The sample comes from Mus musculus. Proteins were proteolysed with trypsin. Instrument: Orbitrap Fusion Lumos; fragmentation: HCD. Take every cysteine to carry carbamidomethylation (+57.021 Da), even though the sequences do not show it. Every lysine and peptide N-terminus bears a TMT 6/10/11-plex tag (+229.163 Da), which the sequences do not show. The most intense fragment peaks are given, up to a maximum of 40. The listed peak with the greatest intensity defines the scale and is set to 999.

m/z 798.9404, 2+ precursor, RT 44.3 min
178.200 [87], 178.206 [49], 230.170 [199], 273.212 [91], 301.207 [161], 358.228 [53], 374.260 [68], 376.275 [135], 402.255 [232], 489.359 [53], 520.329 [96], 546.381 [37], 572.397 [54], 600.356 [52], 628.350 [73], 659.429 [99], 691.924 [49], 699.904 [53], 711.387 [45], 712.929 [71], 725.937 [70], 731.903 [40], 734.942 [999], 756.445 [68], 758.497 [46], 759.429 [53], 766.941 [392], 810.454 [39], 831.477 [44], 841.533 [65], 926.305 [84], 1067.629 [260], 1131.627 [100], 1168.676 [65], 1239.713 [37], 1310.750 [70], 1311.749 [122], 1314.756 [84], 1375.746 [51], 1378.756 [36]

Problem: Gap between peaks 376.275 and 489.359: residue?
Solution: Measured gap 113.084 versus residue mass 113.084: a match to leucine or isoleucine (L/I).

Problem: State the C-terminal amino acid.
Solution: Lysine (K)

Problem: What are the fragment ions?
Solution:
mz,ion
376.275,y1
489.359,y2
301.207,b1
402.255,b2
628.350,b4
572.397,y3-CH4SO
659.429,y4-CH4SO
758.497,y5-CH4SO
1131.627,y8-CH4SO
711.387,b5-CH4SO
810.454,b6-CH4SO
273.212,a1
374.260,a2
600.356,a4
766.941,p-CH4SO++
230.170,intact tag

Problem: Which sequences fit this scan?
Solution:
  ATPEM[Oxidation]VSM[Oxidation]LK (confidence 99%)

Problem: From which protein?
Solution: Glutaryl-CoA dehydrogenase, mitochondrial (Gcdh, Q60759), residues 362 to 371.

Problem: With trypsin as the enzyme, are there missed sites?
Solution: None were missed.

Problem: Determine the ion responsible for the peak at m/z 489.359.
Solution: The identity of the m/z 489.359 peak is y2: the last 2 residues (LK), charge 1+.

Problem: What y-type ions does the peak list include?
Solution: y1 and y2.